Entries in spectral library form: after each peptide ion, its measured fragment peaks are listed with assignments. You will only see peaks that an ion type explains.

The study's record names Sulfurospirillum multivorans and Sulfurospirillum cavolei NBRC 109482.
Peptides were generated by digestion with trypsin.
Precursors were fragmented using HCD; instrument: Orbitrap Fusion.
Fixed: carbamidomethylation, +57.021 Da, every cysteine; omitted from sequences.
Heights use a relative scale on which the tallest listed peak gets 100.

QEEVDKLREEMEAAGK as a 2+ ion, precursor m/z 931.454
129.102 : 6 [y1-H2O]
130.086 : 2 [y1-NH3]
147.113 : 3 [y1]
186.124 : 2 [y2-H2O]
204.134 : 13 [y2]
230.113 : 2 [a2]
240.098 : 2 [b2-H2O]
241.082 : 2 [b2-NH3]
258.108 : 4 [b2]
275.171 : 12 [y3]
346.208 : 10 [y4]
369.140 : 2 [b3-H2O]
370.124 : 4 [b3-NH3]
387.151 : 4 [b3]
468.209 : 1 [b4-H2O]
469.193 : 2 [b4-NH3]
475.251 : 3 [y5]
486.219 : 1 [b4]
583.236 : 4 [b5-H2O]
601.247 : 3 [b5]
606.292 : 4 [y6]
631.333 : 6 [y11²⁺]
735.334 : 1 [y7]
738.381 : 3 [y13²⁺]
749.846 : 2 [b12-H2O²⁺]
750.341 : 2 [b12-NH3²⁺]
758.852 : 2 [b12²⁺]
785.365 : 4 [b13-H2O²⁺]
785.861 : 5 [b13-NH3²⁺]
794.367 : 3 [b13²⁺]
802.902 : 6 [y14²⁺]
820.884 : 6 [b14-H2O²⁺]
821.382 : 7 [b14-NH3²⁺]
829.889 : 4 [b14²⁺]
849.395 : 3 [b15-H2O²⁺]
849.893 : 3 [b15-NH3²⁺]
858.399 : 4 [b15²⁺]
858.899 : 5 [b15²⁺+i]
864.377 : 2 [y8]
922.447 : 48 [parent-H2O²⁺]
922.943 : 100 [parent-NH3²⁺]
1020.478 : 3 [y9]
1133.562 : 3 [y10]
1256.613 : 2 [b10]
1261.658 : 6 [y11]
1376.685 : 3 [y12]
1387.653 : 1 [b11]
1475.754 : 2 [y13]
1499.675 : 2 [b12-NH3]
1516.695 : 3 [b12]
1570.711 : 2 [b13-NH3]
1587.731 : 2 [b13]
1641.744 : 2 [b14-NH3]
1658.768 : 2 [b14]
Probability correct: 0.99